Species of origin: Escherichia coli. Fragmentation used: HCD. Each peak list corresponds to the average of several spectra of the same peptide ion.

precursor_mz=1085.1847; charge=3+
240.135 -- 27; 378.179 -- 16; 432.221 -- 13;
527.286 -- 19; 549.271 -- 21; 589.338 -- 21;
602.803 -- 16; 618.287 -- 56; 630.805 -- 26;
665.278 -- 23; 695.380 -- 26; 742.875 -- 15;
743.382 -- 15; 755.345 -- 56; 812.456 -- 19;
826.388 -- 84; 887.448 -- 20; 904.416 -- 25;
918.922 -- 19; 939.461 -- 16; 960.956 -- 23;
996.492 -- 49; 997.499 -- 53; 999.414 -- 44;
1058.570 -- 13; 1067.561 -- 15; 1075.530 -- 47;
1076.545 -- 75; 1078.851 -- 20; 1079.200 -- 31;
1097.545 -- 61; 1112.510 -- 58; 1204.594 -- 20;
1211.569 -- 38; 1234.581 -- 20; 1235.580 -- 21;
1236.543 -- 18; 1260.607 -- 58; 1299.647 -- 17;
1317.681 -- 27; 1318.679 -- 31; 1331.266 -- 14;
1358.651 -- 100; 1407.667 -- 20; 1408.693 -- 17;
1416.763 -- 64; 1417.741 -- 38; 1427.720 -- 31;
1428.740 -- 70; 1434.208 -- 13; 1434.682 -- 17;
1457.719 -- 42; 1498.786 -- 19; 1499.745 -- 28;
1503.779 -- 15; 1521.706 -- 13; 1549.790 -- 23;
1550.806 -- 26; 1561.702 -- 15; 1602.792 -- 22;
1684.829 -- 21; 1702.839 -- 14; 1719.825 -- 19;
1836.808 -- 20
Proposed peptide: ASVESN[Deamidated]FALRELVGEENFYTGIAHGEQER (prob. 0.90); else ASVESNFALRELVGEEN[Deamidated]FYTGIAHGEQER (prob. 0.05)
Same sequence; the site is what is uncertain.
PTMs: deamidation on N6
Formula: C141H213N39O50
Bonds covered: 14 of 28
Species: Escherichia coli
Fragment annotation, taking the likeliest candidate: y7 = 826.388; b10 = 1076.545; y10 = 1097.545; y11 = 1260.607; y6 = 755.345; y5 = 618.287; b18++ = 997.499; y9 = 996.492; b14-NH3 = 1457.719; b13 = 1417.741; prec-H2O+++ = 1079.200; b12 = 1318.679; b3-H2O = 240.135; y11++ = 630.805; y10++ = 549.271; y12 = 1407.667; y16 = 1836.808; y16++ = 918.922; y12 13C = 1408.693; y8 = 939.461; y6++ = 378.179; y25++ = 1434.208; y13 = 1521.706; y3 = 432.221